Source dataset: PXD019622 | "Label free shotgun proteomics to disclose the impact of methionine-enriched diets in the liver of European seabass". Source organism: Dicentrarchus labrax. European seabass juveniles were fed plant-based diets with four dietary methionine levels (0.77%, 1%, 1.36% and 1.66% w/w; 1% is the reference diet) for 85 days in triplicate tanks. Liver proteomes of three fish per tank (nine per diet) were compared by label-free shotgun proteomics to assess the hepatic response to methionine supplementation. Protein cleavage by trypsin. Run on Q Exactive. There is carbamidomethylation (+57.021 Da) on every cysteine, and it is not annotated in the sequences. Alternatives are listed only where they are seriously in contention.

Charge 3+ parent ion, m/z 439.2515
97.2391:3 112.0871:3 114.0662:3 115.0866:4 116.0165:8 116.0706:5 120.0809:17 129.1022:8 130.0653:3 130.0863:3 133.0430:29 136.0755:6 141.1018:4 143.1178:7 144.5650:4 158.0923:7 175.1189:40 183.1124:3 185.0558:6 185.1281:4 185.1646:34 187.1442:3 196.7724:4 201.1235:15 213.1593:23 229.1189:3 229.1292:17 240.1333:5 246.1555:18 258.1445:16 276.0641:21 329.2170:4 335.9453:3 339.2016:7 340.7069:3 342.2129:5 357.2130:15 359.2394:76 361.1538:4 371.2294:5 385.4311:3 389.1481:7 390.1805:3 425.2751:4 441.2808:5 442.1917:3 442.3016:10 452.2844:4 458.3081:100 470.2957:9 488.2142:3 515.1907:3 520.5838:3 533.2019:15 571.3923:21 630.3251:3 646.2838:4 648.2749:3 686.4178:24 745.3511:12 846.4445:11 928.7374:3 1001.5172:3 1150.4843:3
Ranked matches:
* VLSGLCDIVLAR	almost certain
Formula: C57H102N16O17S | Precursor error: -0.2 ppm | Matched intensity: 79% | Cleavages seen: 9 of 11 | Protein: ornithine carbamoyltransferase (A0A8P4GFH9)
Fragment assignments:
- 112.09: imm(R-NH3)
- 133.04: imm(C(cam))
- 158.09: y1-NH3
- 175.12: y1
- 183.11: int. LS-H2O
- 185.13: int. LA
- 185.16: a2
- 201.12: int. LS
- 213.16: b2
- 229.12: int. DI
- 229.13: y2-NH3
- 240.13: int. LSG-H2O
- 246.16: y2
- 258.14: int. LSG
- 276.06: int. CD
- 329.22: a4
- 339.20: b4-H2O
- 342.21: y3-NH3
- 357.21: b4
- 359.24: y3
- 371.23: int. LSGL
- 389.15: int. LCD
- 441.28: y4-NH3
- 442.30: a5
- 452.28: b5-H2O
- 458.31: y4
- 470.30: b5
- 488.21: int. CDIV
- 571.39: y5
- 630.33: b6
- 686.42: y6
- 745.35: b7
- 846.44: y7